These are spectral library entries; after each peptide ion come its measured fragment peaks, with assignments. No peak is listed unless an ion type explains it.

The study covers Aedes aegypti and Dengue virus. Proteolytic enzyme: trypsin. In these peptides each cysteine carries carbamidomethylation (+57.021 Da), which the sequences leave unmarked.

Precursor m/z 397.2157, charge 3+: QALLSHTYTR
84.04 21 Q-NH3 immonium
86.10 100 L/I immonium
101.07 8 a1
110.07 55 H immonium
112.09 7 R-NH3 immonium
136.08 15 Y immonium
158.09 6 y1-NH3
172.11 3 a2
173.13 5 internal LS-CO
175.12 25 y1
182.09 8 b2-H2O
183.08 4 b2-NH3
197.10 4 internal SH-CO
201.12 5 internal LS
225.10 13 internal SH
276.17 4 y2
295.18 7 b3-H2O
330.16 12 y5-H2O++
339.17 12 y5++
373.68 15 y6-H2O++
382.69 11 y6++
391.21 3 p-H2O+++
408.26 4 b4-H2O
430.22 5 y7-H2O++
439.23 20 y3
495.29 3 b5-H2O
522.26 4 y4-H2O
540.28 35 y4
677.33 8 y5
746.35 3 y6-H2O
764.37 11 y6
Certainty: 99%

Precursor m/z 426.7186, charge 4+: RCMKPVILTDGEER
158.09 12 y1-NH3
175.12 74 y1
286.15 23 y2-H2O
304.16 82 y2
310.21 15 internal PVI
337.17 16 b5++
386.70 49 b6++
420.18 17 a3
433.20 15 y3
443.24 51 b7++
448.18 22 b3
490.22 100 y4
576.27 56 b4
587.24 24 y5-H2O
605.25 81 y5
688.29 29 y6-H2O
706.30 40 y6
744.40 12 a6
772.39 18 b6
801.37 6 y7-H2O
857.49 6 a7
885.48 11 b7
Certainty: 99%

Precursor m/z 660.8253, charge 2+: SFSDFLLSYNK
120.08 33 F immonium
129.10 15 y1-H2O
130.09 4 y1-NH3
136.08 6 Y immonium
147.11 6 y1
199.18 2 internal LL-CO
201.12 2 internal LS
203.07 2 internal SD
207.11 100 a2
223.11 3 internal SY-CO
227.18 2 internal LL
235.11 21 b2
243.15 1 y2-H2O
244.13 4 y2-NH3
251.10 2 internal SY
261.16 18 y2
263.10 2 internal DF
278.11 2 internal YN
304.13 2 b3-H2O
314.21 1 internal LLS
322.14 2 b3
332.12 4 internal FSD-H2O
350.13 11 internal FSD
376.19 3 internal DFL
407.19 1 y3-NH3
419.16 4 b4-H2O
424.22 11 y3
437.17 3 b4
463.22 6 internal SDFL
493.24 1 y4-H2O
494.23 2 y4-NH3
511.25 23 y4
566.23 2 b5-H2O
624.33 16 y5
679.31 2 b6-H2O
737.42 10 y6
884.48 7 y7
999.51 5 y8
1068.53 2 y9-H2O
1086.54 19 y9
Certainty: 99%